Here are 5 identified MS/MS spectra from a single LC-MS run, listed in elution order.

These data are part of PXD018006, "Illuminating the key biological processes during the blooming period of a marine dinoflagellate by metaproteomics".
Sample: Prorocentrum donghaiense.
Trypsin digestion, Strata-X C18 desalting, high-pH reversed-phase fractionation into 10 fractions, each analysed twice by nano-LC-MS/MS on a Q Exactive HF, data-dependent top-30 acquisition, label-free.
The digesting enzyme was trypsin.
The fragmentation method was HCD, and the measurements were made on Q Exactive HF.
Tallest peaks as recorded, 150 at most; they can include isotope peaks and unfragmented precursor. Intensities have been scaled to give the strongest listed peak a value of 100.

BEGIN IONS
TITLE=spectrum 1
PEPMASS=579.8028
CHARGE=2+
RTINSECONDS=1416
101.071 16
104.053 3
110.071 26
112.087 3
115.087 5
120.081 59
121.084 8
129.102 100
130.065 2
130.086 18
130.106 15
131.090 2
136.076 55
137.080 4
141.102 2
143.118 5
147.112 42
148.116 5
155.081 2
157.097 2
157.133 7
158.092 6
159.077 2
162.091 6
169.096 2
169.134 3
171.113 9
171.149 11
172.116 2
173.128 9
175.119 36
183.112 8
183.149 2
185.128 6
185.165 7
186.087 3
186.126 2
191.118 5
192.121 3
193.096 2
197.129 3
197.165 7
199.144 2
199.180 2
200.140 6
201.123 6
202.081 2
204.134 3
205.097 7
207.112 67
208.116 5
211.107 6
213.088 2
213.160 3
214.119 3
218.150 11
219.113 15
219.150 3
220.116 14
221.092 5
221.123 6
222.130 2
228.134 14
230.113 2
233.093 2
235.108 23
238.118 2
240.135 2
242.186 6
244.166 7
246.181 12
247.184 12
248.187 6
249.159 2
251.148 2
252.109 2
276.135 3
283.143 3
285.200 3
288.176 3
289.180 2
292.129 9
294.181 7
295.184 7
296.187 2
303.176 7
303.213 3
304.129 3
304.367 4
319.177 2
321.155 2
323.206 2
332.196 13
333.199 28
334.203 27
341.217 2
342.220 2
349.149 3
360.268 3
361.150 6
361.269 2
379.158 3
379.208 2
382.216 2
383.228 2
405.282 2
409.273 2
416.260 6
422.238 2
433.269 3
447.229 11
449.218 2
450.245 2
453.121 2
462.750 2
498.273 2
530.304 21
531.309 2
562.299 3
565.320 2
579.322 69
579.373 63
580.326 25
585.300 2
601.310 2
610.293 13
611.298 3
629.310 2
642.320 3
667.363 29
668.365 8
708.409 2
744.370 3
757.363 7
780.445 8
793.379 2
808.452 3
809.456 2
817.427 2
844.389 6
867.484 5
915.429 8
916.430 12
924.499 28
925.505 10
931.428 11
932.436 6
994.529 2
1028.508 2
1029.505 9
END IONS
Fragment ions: 207.112 [a(2)]; 120.081 [Imm-F]; 175.119 [y(1)]; 667.363 [y(5)]; 924.499 [y(8)]; 110.071 [Imm-H]; 235.108 [b(2)]; 530.304 [y(4)]; 101.071 [Imm-Q]; 925.505 [y(8) isotope]; 292.129 [b(3)]; 121.084 [Imm-F isotope]; 780.445 [y(6)]; 668.365 [y(5) isotope]; 303.176 [y(2)]; 361.150 [b(4)-H2O]; 158.092 [y(1)-NH3]; 416.260 [y(3)]; 867.484 [y(7)]; 208.116 [a(2) isotope]; 112.087 [Imm-R-NH3]; 379.158 [b(4)]; 531.309 [y(4) isotope]; 462.750 [y(8) 2+]; 382.216 [y(6)-NH3 2+]
Candidates, best first:
- SFGSLHNLQR, probability 99%
Formula: C50H79N17O15
Calculated mass: 1157.5942 Da
Source protein: Disease resistance R13L4/SHOC-2-like LRR domain-containing protein (PCOR1329_LOCUS763, A0ABN9P8M7)

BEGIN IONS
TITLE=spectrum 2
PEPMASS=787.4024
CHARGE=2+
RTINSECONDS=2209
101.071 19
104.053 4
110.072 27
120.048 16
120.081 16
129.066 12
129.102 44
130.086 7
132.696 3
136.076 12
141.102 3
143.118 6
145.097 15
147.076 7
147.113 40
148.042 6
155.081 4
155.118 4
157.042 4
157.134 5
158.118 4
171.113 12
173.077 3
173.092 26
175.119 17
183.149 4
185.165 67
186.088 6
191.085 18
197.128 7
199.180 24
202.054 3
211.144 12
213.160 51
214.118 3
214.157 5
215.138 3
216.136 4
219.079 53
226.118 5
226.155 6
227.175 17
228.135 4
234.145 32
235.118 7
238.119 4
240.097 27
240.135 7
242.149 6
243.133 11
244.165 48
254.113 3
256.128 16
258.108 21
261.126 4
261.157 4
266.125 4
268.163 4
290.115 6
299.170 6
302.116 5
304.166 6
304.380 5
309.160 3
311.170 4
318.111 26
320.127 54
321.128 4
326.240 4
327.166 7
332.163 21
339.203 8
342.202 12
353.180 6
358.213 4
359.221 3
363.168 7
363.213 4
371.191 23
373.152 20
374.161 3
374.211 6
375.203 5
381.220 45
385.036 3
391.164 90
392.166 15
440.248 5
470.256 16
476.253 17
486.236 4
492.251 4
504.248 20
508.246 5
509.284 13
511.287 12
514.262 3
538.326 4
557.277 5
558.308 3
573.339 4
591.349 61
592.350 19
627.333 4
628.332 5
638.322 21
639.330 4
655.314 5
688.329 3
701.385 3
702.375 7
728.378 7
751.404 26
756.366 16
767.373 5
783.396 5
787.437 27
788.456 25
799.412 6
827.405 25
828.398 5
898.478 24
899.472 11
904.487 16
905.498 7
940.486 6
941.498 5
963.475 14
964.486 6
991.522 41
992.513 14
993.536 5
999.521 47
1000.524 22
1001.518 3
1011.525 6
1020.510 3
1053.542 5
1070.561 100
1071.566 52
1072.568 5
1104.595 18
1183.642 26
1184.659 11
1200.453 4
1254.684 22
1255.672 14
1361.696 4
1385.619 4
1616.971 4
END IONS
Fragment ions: 1070.561 [y(9)]; 391.164 [b(4)]; 320.127 [b(3)]; 219.079 [internal AM[Oxidation]]; 1071.566 [y(9) isotope]; 244.165 [y(2)]; 999.521 [y(8)]; 381.220 [y(3)]; 129.102 [y(1)-H2O]; 147.113 [y(1)]; 110.072 [Imm-H]; 240.097 [internal EQ-H2O]; 751.404 [y(6)]; 1183.642 [y(10)]; 173.092 [b(2)]; 898.478 [y(7)]; 371.191 [internal LEQ]; 1254.684 [y(11)]; 1000.524 [y(8) isotope]; 638.322 [y(5)]; 258.108 [internal EQ]; 332.163 [internal M[Oxidation]AI]; 373.152 [b(4)-H2O]; 504.248 [b(5)]; 101.071 [Imm-Q]; 191.085 [internal AM[Oxidation]-CO]; 476.253 [a(5)]; 120.081 [Imm-F]; 256.128 [b(3)-CH4SO]; 145.097 [a(2)]; 392.166 [b(4) isotope]; 509.284 [y(4)]; 511.287 [b(6)-CH4SO]; 243.133 [internal LE]; 235.118 [internal HP]; 327.166 [b(4)-CH4SO]; 130.086 [y(1)-NH3]; 363.168 [a(4)]; 290.115 [internal AM[Oxidation]A]; 226.155 [y(2)-H2O]; 353.180 [internal LEQ-H2O]; 1072.568 [y(9) 2nd isotope]; 1053.542 [y(9)-NH3]; 302.116 [b(3)-H2O]; 557.277 [b(6)-H2O]; 440.248 [b(5)-CH4SO]; 639.330 [y(5) isotope]; 321.128 [b(3) isotope]; 492.251 [y(4)-NH3]; 104.053 [Imm-M]; 155.081 [b(2)-H2O]; 261.157 [internal FL]; 363.213 [y(3)-H2O]; 266.125 [internal QH]; 486.236 [b(5)-H2O]; 215.138 [internal LE-CO]
Candidates, best first:
- TAM[Oxidation]AIATFLEQHPK, probability 99%
Formula: C70H112N18O21S
Calculated mass: 1572.7970 Da
Source protein: Cystathionine gamma-lyase (PCOR1329_LOCUS82712, A0ABN9YAU9)

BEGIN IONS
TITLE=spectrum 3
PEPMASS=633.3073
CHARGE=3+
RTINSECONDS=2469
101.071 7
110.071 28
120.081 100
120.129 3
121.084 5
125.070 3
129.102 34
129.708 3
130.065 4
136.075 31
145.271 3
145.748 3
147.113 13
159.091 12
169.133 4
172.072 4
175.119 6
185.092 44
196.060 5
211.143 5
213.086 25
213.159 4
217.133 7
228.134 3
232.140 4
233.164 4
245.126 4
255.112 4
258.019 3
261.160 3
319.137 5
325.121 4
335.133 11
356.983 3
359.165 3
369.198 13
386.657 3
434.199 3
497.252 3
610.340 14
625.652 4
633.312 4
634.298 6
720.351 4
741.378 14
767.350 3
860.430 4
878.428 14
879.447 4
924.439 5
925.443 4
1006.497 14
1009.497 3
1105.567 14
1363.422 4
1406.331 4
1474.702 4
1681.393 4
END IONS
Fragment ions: 120.081 [Imm-F]; 185.092 [a(2)]; 136.075 [Imm-Y]; 110.071 [Imm-H]; 213.086 [b(2)]; 741.378 [y(6)]; 1105.567 [y(9)]; 878.428 [y(7)]; 610.340 [y(5)]; 1006.497 [y(8)]; 369.198 [y(3)]; 335.133 [internal GNY]; 217.133 [internal PF-CO]; 101.071 [Imm-Q]; 175.119 [y(1)]; 319.137 [internal FGN]; 121.084 [Imm-F isotope]; 232.140 [y(2)]; 172.072 [internal GN]; 245.126 [internal PF]; 497.252 [y(4)]; 228.134 [internal VQ]; 434.199 [internal GNYV]
Candidates, best first:
- DPFGNYVVQHMLQHGR, probability 99%
Formula: C84H124N26O23S
Calculated mass: 1896.9053 Da
Source protein: PUM-HD domain-containing protein (PCOR1329_LOCUS26351, A0ABN9S426)

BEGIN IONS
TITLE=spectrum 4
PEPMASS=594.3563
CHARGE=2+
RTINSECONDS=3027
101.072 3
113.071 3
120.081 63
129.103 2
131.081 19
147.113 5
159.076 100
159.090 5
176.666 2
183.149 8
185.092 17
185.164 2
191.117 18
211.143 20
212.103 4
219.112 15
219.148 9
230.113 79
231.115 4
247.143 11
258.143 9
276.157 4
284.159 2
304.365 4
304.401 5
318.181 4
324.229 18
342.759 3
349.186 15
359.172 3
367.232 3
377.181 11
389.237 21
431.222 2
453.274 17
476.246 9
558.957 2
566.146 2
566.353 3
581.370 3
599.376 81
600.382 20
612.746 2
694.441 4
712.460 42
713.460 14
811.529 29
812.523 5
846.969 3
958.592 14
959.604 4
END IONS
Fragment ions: 159.076 [b(2)]; 599.376 [y(5)]; 230.113 [b(3)]; 120.081 [Imm-F]; 712.460 [y(6)]; 811.529 [y(7)]; 389.237 [y(3)]; 600.382 [y(5) isotope]; 211.143 [internal IP]; 131.081 [a(2)]; 324.229 [internal IPL]; 191.117 [internal AF-CO]; 349.186 [a(4)]; 219.112 [internal AF]; 713.460 [y(6) isotope]; 958.592 [y(8)]; 247.143 [internal FV]; 377.181 [b(4)]; 258.143 [y(2)-H2O]; 219.148 [internal FV-CO]; 476.246 [b(5)]; 183.149 [internal IP-CO]; 147.113 [y(1)]; 959.604 [y(8) isotope]; 231.115 [b(3) isotope]; 318.181 [internal AFV]; 276.157 [y(2)]; 212.103 [b(3)-H2O]; 581.370 [y(5)-H2O]; 359.172 [b(4)-H2O]; 129.103 [y(1)-H2O]
Candidates, best first:
- TGAFVIPLLEK, probability 99%
Formula: C57H94N12O15
Calculated mass: 1186.6962 Da
Source protein: Helicase ATP-binding domain-containing protein (PCOR1329_LOCUS14244, A0ABN9QR87)

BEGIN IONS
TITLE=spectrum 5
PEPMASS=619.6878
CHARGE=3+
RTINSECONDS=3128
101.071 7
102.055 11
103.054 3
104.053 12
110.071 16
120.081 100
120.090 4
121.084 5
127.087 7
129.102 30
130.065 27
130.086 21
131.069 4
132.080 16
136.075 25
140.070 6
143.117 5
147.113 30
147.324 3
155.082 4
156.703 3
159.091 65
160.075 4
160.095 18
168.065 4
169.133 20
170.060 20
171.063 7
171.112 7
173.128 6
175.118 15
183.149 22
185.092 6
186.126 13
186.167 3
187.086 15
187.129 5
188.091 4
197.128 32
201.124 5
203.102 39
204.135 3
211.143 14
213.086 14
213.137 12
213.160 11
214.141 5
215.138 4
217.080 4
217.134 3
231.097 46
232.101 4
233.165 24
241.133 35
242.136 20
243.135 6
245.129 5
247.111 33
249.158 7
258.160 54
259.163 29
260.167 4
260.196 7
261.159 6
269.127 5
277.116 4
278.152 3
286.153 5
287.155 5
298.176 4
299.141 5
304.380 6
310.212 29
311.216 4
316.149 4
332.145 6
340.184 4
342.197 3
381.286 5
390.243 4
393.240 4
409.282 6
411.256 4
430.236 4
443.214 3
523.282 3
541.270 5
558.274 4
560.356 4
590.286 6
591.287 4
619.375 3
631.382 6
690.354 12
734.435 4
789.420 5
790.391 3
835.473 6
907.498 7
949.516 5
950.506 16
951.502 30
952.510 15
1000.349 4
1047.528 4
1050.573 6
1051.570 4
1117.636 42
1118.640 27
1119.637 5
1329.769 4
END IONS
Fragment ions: 120.081 [Imm-F]; 231.097 [b(2)]; 1117.636 [y(10)]; 203.102 [a(2)]; 310.212 [internal PVL]; 1118.640 [y(10) isotope]; 175.118 [y(1)]; 213.086 [b(2)-H2O]; 102.055 [Imm-E]; 907.498 [y(8)]; 409.282 [internal PVLV]; 631.382 [y(6)]; 332.145 [b(3)]; 1119.637 [y(10) 2nd isotope]; 121.084 [Imm-F isotope]; 560.356 [y(5)]; 1329.769 [y(12)]; 232.101 [b(2) isotope]; 390.243 [y(3)]; 411.256 [internal TPVL]; 311.216 [internal PVL isotope]; 298.176 [internal TPV]
Candidates, best first:
- TETPVLVPLFEAAVSKR, probability 99%
Formula: C85H141N21O25
Calculated mass: 1856.0407 Da
Source protein: Beta-adaptin appendage C-terminal subdomain domain-containing protein (PCOR1329_LOCUS38808, A0ABN9TG42)